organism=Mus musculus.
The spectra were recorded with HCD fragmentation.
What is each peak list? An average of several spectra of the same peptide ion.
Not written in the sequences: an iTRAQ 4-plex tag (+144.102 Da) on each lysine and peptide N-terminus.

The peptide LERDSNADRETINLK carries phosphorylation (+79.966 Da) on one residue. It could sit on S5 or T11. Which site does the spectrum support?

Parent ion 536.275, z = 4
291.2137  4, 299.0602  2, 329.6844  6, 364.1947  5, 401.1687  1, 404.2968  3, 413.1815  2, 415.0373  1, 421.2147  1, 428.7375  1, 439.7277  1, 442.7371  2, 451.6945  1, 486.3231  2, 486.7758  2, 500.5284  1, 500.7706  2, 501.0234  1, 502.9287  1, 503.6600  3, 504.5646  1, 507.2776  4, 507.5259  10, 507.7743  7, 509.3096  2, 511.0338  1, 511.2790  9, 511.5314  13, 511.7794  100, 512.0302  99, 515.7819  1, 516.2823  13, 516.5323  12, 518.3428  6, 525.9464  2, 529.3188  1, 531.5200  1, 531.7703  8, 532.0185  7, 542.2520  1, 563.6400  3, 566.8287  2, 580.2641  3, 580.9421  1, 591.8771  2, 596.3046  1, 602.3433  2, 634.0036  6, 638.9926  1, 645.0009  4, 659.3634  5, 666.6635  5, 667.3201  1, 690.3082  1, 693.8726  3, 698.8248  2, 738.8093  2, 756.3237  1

y7^2 at 509.3096, y9^2 at 602.3433 and y10^2 at 659.3634 can be explained by S5 but not by T11. Modified at S5: LERDS(+79.97)NADRETINLK.

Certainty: 0.99
Peak labels:
291.2137 y1
404.2968 y2
518.3428 y3
509.3096 y7^2
566.8287 y8^2
602.3433 y9^2
659.3634 y10^2
329.6844 b4^2
413.1815 b5^2
756.3237 b11^2
542.2520 b12^3
580.2641 b13^3
693.8726 y11-98^2
364.1947 b5-98^2
421.2147 b6-98^2
511.7794 p-98^4
531.7703 p-18^4
532.0185 p-17^4
512.0302 p-98^4 isotope